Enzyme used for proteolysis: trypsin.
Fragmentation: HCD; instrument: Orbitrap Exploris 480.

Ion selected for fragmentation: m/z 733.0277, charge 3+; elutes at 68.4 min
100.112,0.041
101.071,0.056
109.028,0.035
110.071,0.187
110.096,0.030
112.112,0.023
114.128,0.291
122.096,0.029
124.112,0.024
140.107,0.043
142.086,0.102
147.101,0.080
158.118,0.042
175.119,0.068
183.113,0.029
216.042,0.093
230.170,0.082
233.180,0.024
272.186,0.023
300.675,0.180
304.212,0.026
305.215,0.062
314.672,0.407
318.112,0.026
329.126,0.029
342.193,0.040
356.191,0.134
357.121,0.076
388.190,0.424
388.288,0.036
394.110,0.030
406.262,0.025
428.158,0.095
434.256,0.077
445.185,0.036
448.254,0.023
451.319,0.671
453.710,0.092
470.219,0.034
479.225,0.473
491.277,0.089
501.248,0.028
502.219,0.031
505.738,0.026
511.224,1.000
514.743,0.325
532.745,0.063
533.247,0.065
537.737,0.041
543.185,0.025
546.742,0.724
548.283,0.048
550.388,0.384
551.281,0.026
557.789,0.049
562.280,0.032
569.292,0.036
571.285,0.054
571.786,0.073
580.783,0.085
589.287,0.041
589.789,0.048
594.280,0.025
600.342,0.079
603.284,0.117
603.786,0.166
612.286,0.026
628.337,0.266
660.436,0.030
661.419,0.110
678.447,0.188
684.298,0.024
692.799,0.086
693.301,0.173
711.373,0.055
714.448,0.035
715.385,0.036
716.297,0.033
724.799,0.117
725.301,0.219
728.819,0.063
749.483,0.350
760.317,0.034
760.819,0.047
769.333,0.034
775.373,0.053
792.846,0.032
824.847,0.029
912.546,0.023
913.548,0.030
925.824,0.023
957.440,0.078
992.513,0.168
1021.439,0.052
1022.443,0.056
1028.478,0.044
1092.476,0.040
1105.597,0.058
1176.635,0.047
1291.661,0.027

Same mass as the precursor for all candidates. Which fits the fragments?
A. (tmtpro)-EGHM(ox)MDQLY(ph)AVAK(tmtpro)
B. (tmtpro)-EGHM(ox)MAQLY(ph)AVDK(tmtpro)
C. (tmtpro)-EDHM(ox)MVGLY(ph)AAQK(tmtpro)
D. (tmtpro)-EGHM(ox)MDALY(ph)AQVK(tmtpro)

D = (tmtpro)-EGHM(ox)MDALY(ph)AQVK(tmtpro).

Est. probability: 0.99
Interpreted peaks:
Imm-Q 101.071
Imm-H 110.071
Imm-Y(ph) 216.042
tag ion 305.215
b3^2 314.672
int(MDA) 318.112
int(LY(ph)-CO) 329.126
int(LY(ph)) 357.121
b4^2 388.190
int(M(ox)MD) 394.110
a1 406.262
int(ALY(ph)) 428.158
b1 434.256
y1 451.319
b5^2 453.710
b2 491.277
b6-H2O^2 502.219
b6^2 511.224
b7-H2O^2 537.737
int(DALY(ph)) 543.185
b7^2 546.742
y2 550.388
b8-H2O^2 594.280
a3 600.342
b8^2 603.284
b8^2 iso1 603.786
b3 628.337
y3-H2O 660.436
y3-NH3 661.419
y3 678.447
b4-CH4SO 711.373
b9^2 724.799
y4 749.483
b10^2 760.317
b10^2 iso1 760.819
b4 775.373
b6-CH4SO 957.440
y5 992.513
b6 1021.439
b6 iso1 1022.443
b7-CH4SO 1028.478
b7 1092.476
y6 1105.597
y7 1176.635
y8 1291.661